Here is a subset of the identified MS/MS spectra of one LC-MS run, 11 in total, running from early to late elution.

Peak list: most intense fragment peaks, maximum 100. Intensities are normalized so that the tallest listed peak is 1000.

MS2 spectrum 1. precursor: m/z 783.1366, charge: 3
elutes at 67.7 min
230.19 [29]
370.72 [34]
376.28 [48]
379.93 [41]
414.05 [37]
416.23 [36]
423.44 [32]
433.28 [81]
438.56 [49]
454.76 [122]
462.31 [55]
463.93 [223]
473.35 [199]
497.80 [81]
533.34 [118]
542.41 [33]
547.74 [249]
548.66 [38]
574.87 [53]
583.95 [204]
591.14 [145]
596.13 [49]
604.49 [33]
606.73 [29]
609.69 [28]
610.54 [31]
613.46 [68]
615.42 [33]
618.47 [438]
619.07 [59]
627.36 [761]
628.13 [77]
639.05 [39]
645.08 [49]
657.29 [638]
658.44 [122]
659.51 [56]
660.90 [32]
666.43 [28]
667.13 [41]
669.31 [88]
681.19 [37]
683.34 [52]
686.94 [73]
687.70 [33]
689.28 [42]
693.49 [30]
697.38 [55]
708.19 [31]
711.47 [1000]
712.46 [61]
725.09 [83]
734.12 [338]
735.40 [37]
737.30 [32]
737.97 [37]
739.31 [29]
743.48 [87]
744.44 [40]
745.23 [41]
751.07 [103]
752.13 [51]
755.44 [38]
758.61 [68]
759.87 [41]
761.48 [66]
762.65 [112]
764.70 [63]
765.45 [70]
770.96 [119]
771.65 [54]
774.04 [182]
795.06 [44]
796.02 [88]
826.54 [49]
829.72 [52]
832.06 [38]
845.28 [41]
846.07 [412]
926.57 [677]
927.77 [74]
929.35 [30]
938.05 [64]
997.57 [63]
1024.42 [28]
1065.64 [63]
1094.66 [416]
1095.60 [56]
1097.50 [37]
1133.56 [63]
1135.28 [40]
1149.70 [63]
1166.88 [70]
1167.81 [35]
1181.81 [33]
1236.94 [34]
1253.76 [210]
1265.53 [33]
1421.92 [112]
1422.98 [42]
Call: (+229.16)-K(+229.16)APAPAATSPAPATPSPK(+229.16)
ID confidence: high
Next best: none found
Fragment annotation: 376.28 -> y_1, 473.35 -> y_2, 657.29 -> y_4, 758.61 -> y_5, 926.57 -> y_7, 463.93 -> y_7²⁺, 997.57 -> y_8, 1094.66 -> y_9, 547.74 -> y_9²⁺, 1181.81 -> y_10, 591.14 -> y_10²⁺, 761.48 -> y_14²⁺, 755.44 -> b_3, 826.54 -> b_4, 497.80 -> b_6²⁺, 1065.64 -> b_7, 533.34 -> b_7²⁺, 1166.88 -> b_8, 583.95 -> b_8²⁺, 1253.76 -> b_9, 627.36 -> b_9²⁺, 1421.92 -> b_11, 711.47 -> b_11²⁺, 938.05 -> b_16²⁺, 542.41 -> y_3-H2O, 1149.70 -> b_8-NH3, 618.47 -> b_9-H2O²⁺, 751.07 -> b_12-H2O²⁺, 1095.60 -> y_9 iso1, 1167.81 -> b_8 iso1, 1422.98 -> b_11 iso1

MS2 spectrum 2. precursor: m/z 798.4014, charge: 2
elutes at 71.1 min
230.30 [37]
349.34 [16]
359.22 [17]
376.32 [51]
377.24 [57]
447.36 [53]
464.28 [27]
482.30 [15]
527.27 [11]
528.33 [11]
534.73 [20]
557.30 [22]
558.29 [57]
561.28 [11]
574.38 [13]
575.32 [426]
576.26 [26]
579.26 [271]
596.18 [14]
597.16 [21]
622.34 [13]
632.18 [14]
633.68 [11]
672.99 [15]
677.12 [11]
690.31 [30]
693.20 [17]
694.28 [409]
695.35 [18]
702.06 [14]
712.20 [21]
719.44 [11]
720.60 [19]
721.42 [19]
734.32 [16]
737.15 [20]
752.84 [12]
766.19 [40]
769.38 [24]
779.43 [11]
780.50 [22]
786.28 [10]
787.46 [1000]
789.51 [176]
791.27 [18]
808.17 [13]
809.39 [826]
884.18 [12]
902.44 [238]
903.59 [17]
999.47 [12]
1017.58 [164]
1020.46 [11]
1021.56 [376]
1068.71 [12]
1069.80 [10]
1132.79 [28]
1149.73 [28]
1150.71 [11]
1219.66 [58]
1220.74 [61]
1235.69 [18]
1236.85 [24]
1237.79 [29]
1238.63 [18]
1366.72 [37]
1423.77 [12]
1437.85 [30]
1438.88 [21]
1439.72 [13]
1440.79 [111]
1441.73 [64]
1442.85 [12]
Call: (+229.16)-FSDDDPDQAK(+229.16)
ID confidence: high
Next best: none found
Fragment annotation: 376.32 -> y_1, 447.36 -> y_2, 575.32 -> y_3, 690.31 -> y_4, 787.46 -> y_5, 902.44 -> y_6, 1017.58 -> y_7, 1219.66 -> y_9, 377.24 -> b_1, 464.28 -> b_2, 579.26 -> b_3, 694.28 -> b_4, 809.39 -> b_5, 1021.56 -> b_7, 1149.73 -> b_8, 1220.74 -> b_9, 557.30 -> y_3-H2O, 769.38 -> y_5-H2O, 789.51 -> precursor-H2O²⁺, 576.26 -> y_3 iso1, 695.35 -> b_4 iso1, 903.59 -> y_6 iso1, 1150.71 -> b_8 iso1

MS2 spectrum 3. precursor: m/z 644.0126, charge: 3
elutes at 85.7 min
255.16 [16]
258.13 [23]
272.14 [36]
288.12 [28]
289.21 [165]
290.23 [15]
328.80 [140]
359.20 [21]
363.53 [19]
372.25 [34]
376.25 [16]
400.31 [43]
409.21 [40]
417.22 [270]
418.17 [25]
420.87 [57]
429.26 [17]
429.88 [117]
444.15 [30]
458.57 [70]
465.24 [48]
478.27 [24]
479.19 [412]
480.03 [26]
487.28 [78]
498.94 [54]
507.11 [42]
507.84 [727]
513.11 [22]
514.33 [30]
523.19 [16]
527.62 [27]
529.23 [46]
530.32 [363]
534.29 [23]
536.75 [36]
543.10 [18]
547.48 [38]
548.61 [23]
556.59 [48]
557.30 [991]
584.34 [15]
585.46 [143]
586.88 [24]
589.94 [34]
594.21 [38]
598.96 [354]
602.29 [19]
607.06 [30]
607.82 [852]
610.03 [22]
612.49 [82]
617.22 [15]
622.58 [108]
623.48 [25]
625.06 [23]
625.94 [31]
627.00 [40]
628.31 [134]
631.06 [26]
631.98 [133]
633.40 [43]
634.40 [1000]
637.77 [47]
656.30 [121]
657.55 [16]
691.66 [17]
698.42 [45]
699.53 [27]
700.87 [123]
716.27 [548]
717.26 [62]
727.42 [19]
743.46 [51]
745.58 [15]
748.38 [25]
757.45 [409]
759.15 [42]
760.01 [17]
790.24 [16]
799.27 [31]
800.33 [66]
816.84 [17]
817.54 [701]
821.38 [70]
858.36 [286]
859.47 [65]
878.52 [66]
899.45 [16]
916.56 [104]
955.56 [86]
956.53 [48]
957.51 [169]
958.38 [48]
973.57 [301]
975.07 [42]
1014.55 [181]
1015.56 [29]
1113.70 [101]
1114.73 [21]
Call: (+229.16)-VANAASDVGVTADIQNR
ID confidence: high
Next best: none found
Fragment annotation: 289.21 -> y_2, 417.22 -> y_3, 530.32 -> y_4, 716.27 -> y_6, 817.54 -> y_7, 916.56 -> y_8, 973.57 -> y_9, 487.28 -> y_9²⁺, 400.31 -> b_2, 514.33 -> b_3, 585.46 -> b_4, 656.30 -> b_5, 328.80 -> b_5²⁺, 743.46 -> b_6, 858.36 -> b_7, 429.88 -> b_7²⁺, 957.51 -> b_8, 479.19 -> b_8²⁺, 1014.55 -> b_9, 507.84 -> b_9²⁺, 1113.70 -> b_10, 557.30 -> b_10²⁺, 607.82 -> b_11²⁺, 700.87 -> b_13²⁺, 757.45 -> b_14²⁺, 955.56 -> y_9-H2O, 598.96 -> b_11-H2O²⁺, 634.40 -> b_12-H2O²⁺, 628.31 -> y_5-NH3 or a_5, 418.17 -> y_3 iso1, 717.26 -> y_6 iso1, 859.47 -> b_7 iso1, 956.53 -> y_9-H2O iso1, 958.38 -> b_8 iso1, 1015.56 -> b_9 iso1, 1114.73 -> b_10 iso1

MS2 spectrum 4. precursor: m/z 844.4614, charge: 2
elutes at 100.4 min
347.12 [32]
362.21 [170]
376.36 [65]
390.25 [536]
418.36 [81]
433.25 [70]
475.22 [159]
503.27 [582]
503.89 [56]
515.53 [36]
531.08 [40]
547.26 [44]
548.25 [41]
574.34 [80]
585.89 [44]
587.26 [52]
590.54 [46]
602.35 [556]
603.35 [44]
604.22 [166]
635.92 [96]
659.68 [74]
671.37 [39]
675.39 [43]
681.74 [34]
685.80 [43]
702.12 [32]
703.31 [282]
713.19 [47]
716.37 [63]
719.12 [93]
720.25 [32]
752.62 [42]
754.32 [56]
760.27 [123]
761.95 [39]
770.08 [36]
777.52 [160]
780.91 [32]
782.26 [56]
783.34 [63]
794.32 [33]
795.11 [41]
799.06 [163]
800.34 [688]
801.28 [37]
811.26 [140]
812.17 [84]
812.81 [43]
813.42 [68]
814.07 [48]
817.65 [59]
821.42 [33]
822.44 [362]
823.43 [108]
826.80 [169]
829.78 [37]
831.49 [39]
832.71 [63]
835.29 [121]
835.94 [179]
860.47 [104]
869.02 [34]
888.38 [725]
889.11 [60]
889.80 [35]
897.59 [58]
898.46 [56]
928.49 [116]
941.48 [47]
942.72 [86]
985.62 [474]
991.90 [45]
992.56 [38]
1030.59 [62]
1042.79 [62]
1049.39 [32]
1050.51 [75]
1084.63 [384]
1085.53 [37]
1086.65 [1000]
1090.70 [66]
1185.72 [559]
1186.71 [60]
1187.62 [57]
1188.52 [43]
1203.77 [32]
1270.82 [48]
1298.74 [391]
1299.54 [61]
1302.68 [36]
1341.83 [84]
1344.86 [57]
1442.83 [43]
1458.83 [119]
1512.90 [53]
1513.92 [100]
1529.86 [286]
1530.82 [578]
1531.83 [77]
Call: (+229.16)-C(+57.02)LVTGQPVWATAR
ID confidence: high
Next best: none found
Fragment annotation: 347.12 -> y_3, 418.36 -> y_4, 604.22 -> y_5, 800.34 -> y_7, 928.49 -> y_8, 1086.65 -> y_10, 1185.72 -> y_11, 1298.74 -> y_12, 390.25 -> b_1, 503.27 -> b_2, 602.35 -> b_3, 760.27 -> b_5, 888.38 -> b_6, 1084.63 -> b_8, 1270.82 -> b_9, 1341.83 -> b_10, 1442.83 -> b_11, 1513.92 -> b_12, 587.26 -> y_5-NH3, 783.34 -> y_7-NH3, 362.21 -> a_1, 475.22 -> a_2, 574.34 -> a_3, 675.39 -> a_4, 860.47 -> a_6, 703.31 -> b_4 or y_6, 985.62 -> y_9 or b_7, 835.29 -> precursor-H2O²⁺, 603.35 -> b_3 iso1, 801.28 -> y_7 iso1, 1085.53 -> b_8 iso1, 1186.71 -> y_11 iso1

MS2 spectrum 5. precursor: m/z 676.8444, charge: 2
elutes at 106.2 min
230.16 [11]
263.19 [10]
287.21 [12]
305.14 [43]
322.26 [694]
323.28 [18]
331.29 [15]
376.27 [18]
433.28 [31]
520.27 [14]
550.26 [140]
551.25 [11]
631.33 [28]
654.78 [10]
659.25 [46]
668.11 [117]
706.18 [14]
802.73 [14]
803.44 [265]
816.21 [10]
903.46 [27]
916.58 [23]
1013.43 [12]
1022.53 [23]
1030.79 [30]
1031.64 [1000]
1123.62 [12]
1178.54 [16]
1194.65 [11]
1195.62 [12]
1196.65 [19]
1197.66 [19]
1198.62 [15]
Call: (+229.16)-TGGWGDLDFR
ID confidence: high
Next best: none found
Fragment annotation: 322.26 -> y_2, 550.26 -> y_4, 1022.53 -> y_9, 631.33 -> b_4, 803.44 -> b_6, 916.58 -> b_7, 1031.64 -> b_8, 305.14 -> y_2-NH3, 668.11 -> precursor-H2O²⁺, 551.25 -> y_4 iso1

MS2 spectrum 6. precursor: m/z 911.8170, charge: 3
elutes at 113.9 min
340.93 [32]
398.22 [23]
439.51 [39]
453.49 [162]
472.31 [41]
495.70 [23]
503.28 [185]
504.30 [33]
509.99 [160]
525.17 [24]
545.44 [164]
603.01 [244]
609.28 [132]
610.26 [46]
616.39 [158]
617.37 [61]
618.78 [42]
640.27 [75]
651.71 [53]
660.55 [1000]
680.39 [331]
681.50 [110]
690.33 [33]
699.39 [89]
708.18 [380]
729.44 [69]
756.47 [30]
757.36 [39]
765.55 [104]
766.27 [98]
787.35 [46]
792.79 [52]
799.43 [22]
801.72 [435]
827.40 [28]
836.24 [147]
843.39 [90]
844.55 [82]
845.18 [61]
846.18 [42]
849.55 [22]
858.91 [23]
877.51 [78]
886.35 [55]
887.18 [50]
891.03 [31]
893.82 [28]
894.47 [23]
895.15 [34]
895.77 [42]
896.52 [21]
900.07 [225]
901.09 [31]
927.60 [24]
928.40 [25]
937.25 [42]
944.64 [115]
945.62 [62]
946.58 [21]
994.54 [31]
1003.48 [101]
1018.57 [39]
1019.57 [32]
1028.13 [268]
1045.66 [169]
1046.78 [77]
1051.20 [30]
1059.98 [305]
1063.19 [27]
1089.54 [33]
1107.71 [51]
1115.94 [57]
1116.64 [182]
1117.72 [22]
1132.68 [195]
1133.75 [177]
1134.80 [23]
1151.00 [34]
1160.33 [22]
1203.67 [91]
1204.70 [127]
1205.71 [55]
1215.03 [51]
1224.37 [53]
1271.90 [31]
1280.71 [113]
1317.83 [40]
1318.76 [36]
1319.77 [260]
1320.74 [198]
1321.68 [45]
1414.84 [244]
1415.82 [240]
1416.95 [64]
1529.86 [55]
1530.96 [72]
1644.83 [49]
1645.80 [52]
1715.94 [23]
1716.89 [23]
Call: (+229.16)-LEHAPQLADDPNASTTNILSQLR
ID confidence: high
Next best: none found
Fragment annotation: 503.28 -> y_4, 616.39 -> y_5, 729.44 -> y_6, 944.64 -> y_8, 1045.66 -> y_9, 1132.68 -> y_10, 1203.67 -> y_11, 1317.83 -> y_12, 1414.84 -> y_13, 708.18 -> y_13²⁺, 1529.86 -> y_14, 765.55 -> y_14²⁺, 1644.83 -> y_15, 1715.94 -> y_16, 1063.19 -> y_20²⁺, 472.31 -> b_2, 609.28 -> b_3, 680.39 -> b_4, 453.49 -> b_6²⁺, 509.99 -> b_7²⁺, 545.44 -> b_8²⁺, 1204.70 -> b_9, 1319.77 -> b_10, 660.55 -> b_10²⁺, 1530.96 -> b_12, 766.27 -> b_12²⁺, 801.72 -> b_13²⁺, 1003.48 -> b_17²⁺, 1059.98 -> b_18²⁺, 927.60 -> y_8-NH3, 836.24 -> b_14-H2O²⁺, 877.51 -> a_6, 504.30 -> y_4 iso1, 610.26 -> b_3 iso1, 617.37 -> y_5 iso1, 681.50 -> b_4 iso1, 945.62 -> y_8 iso1, 1046.78 -> y_9 iso1, 1133.75 -> y_10 iso1, 1205.71 -> b_9 iso1, 1318.76 -> y_12 iso1, 1320.74 -> b_10 iso1, 1415.82 -> y_13 iso1, 1645.80 -> y_15 iso1, 1716.89 -> y_16 iso1

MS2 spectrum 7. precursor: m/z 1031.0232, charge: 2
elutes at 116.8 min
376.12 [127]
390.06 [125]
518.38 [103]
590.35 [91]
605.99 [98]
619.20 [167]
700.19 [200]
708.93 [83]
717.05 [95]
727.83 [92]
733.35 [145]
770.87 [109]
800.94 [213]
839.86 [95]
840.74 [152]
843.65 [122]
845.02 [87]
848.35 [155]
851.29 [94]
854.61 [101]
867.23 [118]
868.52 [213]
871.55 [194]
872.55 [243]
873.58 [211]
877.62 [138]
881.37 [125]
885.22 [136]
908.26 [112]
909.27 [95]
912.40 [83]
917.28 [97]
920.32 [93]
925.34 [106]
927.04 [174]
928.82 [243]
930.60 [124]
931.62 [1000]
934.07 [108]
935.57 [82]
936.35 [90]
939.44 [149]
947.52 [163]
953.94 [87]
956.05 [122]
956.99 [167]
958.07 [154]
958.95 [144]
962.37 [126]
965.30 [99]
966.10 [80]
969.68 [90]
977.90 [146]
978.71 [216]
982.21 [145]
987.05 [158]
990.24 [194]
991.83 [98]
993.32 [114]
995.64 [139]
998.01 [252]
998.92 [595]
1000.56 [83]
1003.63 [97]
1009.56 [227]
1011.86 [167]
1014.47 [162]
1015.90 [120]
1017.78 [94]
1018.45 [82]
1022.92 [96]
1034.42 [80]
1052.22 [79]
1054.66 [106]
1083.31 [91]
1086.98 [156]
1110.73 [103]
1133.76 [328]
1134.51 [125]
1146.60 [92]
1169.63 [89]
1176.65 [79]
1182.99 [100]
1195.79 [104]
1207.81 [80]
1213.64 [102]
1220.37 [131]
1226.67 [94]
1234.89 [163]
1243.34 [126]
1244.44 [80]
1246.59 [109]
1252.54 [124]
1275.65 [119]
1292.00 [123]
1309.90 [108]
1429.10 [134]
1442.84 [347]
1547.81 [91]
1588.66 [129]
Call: (+42.01)-M(+15.99)EAAGTPVLVSVDGNDAK(+229.16)
ID confidence: high
Next best: none found
Fragment annotation: 376.12 -> y_1, 733.35 -> y_5, 848.35 -> y_6, 947.52 -> y_7, 1034.42 -> y_8, 1133.76 -> y_9, 1246.59 -> y_10, 1442.84 -> y_12, 390.06 -> b_3, 518.38 -> b_5, 619.20 -> b_6, 1213.64 -> b_12, 1009.56 -> b_10-H2O

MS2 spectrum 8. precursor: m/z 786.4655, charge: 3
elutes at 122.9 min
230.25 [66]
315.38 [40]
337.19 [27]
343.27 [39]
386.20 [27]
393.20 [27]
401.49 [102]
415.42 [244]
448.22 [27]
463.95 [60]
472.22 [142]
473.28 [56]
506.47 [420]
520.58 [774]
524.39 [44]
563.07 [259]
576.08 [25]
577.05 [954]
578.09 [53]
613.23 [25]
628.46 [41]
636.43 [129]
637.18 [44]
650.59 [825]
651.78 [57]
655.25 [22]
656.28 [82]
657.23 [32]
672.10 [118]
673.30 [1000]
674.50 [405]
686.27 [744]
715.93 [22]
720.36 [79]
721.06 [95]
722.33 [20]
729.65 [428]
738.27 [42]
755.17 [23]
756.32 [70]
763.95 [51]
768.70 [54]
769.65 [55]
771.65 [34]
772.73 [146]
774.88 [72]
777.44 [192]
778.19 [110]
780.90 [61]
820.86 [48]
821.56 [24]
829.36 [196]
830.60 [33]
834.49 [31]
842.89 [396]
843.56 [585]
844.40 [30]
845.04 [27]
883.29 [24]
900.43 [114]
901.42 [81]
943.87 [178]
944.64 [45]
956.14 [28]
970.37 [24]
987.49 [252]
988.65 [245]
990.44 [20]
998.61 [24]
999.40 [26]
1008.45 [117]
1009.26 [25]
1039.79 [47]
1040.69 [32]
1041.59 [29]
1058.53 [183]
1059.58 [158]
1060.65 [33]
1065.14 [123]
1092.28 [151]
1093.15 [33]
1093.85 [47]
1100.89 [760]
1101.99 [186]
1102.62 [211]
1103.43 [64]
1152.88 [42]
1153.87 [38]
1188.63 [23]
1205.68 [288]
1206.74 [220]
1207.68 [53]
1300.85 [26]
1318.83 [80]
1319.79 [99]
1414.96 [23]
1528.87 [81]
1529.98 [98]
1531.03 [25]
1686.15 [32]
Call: (+229.16)-LEK(+229.16)PIIFASNIPQC(+57.02)LR
ID confidence: high
Next best: none found
Fragment annotation: 448.22 -> y_3, 673.30 -> y_5, 337.19 -> y_5²⁺, 900.43 -> y_7, 987.49 -> y_8, 1058.53 -> y_9, 1205.68 -> y_10, 1318.83 -> y_11, 1528.87 -> y_13, 943.87 -> y_14²⁺, 1008.45 -> y_15²⁺, 343.27 -> b_1, 472.22 -> b_2, 415.42 -> b_3²⁺, 463.95 -> b_4²⁺, 1039.79 -> b_5, 520.58 -> b_5²⁺, 1152.88 -> b_6, 577.05 -> b_6²⁺, 650.59 -> b_7²⁺, 686.27 -> b_8²⁺, 729.65 -> b_9²⁺, 842.89 -> b_11²⁺, 1092.28 -> b_15²⁺, 656.28 -> y_5-NH3, 777.44 -> b_10-H2O²⁺, 473.28 -> b_2 iso1, 657.23 -> y_5-NH3 iso1, 901.42 -> y_7 iso1, 1040.69 -> b_5 iso1, 1153.87 -> b_6 iso1, 1206.74 -> y_10 iso1

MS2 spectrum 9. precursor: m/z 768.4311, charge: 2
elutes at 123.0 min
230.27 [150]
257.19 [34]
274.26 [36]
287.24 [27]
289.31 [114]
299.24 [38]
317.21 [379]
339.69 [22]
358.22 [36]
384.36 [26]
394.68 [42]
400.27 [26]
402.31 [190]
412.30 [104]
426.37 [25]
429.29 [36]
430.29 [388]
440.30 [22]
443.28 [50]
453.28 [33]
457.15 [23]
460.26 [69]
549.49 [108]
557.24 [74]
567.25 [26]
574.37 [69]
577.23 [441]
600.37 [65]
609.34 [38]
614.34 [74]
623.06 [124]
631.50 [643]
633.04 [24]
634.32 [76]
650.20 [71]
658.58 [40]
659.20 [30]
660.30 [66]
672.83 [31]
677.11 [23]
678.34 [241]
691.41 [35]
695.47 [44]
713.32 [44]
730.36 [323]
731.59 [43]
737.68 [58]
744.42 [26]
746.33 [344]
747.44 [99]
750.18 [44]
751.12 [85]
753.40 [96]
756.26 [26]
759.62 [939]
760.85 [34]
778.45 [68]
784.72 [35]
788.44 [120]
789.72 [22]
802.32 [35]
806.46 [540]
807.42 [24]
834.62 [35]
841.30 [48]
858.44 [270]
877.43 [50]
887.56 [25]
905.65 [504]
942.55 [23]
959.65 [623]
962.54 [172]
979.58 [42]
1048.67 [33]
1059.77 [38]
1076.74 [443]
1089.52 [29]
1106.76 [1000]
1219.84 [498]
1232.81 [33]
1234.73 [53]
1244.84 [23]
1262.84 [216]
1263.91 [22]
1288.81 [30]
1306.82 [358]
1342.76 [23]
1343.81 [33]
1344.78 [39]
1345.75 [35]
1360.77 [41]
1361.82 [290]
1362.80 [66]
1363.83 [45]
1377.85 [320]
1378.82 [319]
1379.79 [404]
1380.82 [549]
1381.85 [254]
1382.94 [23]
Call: (+229.16)-SIFTQVGNWVR
ID confidence: high
Next best: none found
Fragment annotation: 274.26 -> y_2, 460.26 -> y_3, 574.37 -> y_4, 631.50 -> y_5, 730.36 -> y_6, 858.44 -> y_7, 959.65 -> y_8, 1106.76 -> y_9, 1219.84 -> y_10, 317.21 -> b_1, 430.29 -> b_2, 577.23 -> b_3, 678.34 -> b_4, 806.46 -> b_5, 905.65 -> b_6, 962.54 -> b_7, 1076.74 -> b_8, 1262.84 -> b_9, 1361.82 -> b_10, 257.19 -> y_2-NH3, 443.28 -> y_3-NH3, 557.24 -> y_4-NH3, 614.34 -> y_5-NH3, 713.32 -> y_6-NH3, 942.55 -> y_8-NH3, 1089.52 -> y_9-NH3, 412.30 -> b_2-H2O, 660.30 -> b_4-H2O, 788.44 -> b_5-H2O, 887.56 -> b_6-H2O, 1244.84 -> b_9-H2O, 1343.81 -> b_10-H2O, 1344.78 -> b_10-NH3, 289.31 -> a_1, 402.31 -> a_2, 549.49 -> a_3, 759.62 -> precursor-H2O²⁺, 807.42 -> b_5 iso1, 1263.91 -> b_9 iso1, 1345.75 -> b_10-NH3 iso1, 1362.80 -> b_10 iso1

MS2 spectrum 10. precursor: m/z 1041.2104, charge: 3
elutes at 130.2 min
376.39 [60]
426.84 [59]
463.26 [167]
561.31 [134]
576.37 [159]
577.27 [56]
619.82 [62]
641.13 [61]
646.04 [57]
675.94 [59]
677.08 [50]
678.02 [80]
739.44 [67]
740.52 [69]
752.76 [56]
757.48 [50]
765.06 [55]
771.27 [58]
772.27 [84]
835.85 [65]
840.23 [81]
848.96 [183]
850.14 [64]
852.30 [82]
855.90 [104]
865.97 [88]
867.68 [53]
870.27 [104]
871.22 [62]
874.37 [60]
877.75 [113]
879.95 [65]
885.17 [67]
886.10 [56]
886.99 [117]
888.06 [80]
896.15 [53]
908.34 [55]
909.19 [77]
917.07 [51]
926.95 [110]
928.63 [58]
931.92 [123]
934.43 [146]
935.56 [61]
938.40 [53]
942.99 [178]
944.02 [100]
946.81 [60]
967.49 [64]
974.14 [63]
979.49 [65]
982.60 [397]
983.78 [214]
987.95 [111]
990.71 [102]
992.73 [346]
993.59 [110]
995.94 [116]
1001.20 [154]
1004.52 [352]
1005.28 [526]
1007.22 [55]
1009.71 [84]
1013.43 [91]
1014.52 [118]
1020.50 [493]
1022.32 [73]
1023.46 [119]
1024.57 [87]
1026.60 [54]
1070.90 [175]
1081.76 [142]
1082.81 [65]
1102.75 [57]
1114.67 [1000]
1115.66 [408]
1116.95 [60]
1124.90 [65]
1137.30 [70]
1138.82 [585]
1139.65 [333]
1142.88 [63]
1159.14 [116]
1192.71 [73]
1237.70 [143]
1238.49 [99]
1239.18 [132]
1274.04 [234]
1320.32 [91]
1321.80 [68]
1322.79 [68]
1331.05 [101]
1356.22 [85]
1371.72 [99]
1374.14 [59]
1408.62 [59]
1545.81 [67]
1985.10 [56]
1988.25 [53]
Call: (+229.16)-TTEPVEDIPC(+57.02)GNTAGLVGVDQYISK(+229.16)
ID confidence: high
Next best: none found
Fragment annotation: 376.39 -> y_1, 463.26 -> y_2, 576.37 -> y_3, 982.60 -> y_6, 1081.76 -> y_7, 1138.82 -> y_8, 1237.70 -> y_9, 675.94 -> y_10²⁺, 1004.52 -> y_17²⁺, 561.31 -> b_3, 757.48 -> b_5, 1114.67 -> b_8, 1371.72 -> b_10, 772.27 -> b_12²⁺, 942.99 -> b_16²⁺, 992.73 -> b_17²⁺, 1070.90 -> b_19²⁺, 1274.04 -> b_22²⁺, 848.96 -> b_14-H2O²⁺, 577.27 -> y_3 iso1, 983.78 -> y_6 iso1, 1082.81 -> y_7 iso1, 1115.66 -> b_8 iso1, 1139.65 -> y_8 iso1

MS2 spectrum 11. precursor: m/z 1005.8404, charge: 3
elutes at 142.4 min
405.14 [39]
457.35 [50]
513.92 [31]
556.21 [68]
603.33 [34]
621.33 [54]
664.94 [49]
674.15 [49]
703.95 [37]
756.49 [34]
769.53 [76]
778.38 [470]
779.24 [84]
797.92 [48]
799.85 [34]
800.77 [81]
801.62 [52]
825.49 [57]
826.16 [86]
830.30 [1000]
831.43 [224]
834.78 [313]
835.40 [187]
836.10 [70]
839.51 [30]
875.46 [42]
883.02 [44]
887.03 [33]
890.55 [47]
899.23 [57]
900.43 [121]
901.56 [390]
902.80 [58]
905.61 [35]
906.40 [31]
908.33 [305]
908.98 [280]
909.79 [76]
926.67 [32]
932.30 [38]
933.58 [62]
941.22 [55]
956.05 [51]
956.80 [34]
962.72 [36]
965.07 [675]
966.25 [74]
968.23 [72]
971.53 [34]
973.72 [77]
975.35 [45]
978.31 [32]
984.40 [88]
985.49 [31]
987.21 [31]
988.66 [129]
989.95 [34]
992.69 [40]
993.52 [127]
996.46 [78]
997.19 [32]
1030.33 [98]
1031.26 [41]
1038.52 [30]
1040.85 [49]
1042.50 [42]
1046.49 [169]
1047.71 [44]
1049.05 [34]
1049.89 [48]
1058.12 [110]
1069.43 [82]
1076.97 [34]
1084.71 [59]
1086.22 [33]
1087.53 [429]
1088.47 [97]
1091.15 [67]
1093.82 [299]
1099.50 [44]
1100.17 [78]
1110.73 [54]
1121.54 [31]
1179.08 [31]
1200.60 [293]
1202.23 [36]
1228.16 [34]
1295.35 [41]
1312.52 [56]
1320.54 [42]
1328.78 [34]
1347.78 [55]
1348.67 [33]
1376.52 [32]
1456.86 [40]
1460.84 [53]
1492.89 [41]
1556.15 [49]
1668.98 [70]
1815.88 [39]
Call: (+229.16)-NLVFGDGNPNAQVLFIGEAPGEQEDR
ID confidence: high
Next best: none found
Fragment annotation: 830.30 -> y_7, 901.56 -> y_8, 1030.33 -> y_9, 1087.53 -> y_10, 1200.60 -> y_11, 1460.84 -> y_13, 1042.50 -> y_19²⁺, 457.35 -> b_2, 875.46 -> b_6, 1046.49 -> b_8, 1328.78 -> b_11, 1456.86 -> b_12, 778.38 -> b_13²⁺, 1668.98 -> b_14, 834.78 -> b_14²⁺, 1815.88 -> b_15, 908.33 -> b_15²⁺, 965.07 -> b_16²⁺, 993.52 -> b_17²⁺, 1058.12 -> b_18²⁺, 1093.82 -> b_19²⁺, 1069.43 -> y_10-H2O, 826.16 -> b_14-H2O²⁺, 984.40 -> b_17-H2O²⁺, 831.43 -> y_7 iso1, 1031.26 -> y_9 iso1, 1088.47 -> y_10 iso1

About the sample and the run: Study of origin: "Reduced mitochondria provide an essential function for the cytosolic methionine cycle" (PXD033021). The sample derives from Paratrimastix pyriformis. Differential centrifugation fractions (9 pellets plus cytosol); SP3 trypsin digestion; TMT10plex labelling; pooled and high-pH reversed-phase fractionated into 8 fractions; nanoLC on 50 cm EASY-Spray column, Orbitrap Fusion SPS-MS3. The sample: material: cells; tmt channels: differential centrifugation subcellular fractions (LOPIT). The protein sample was treated with trypsin for digestion. Instrument and fragmentation method: Orbitrap Fusion, CID. MS2 resolution: low (0.5 m/z tolerance).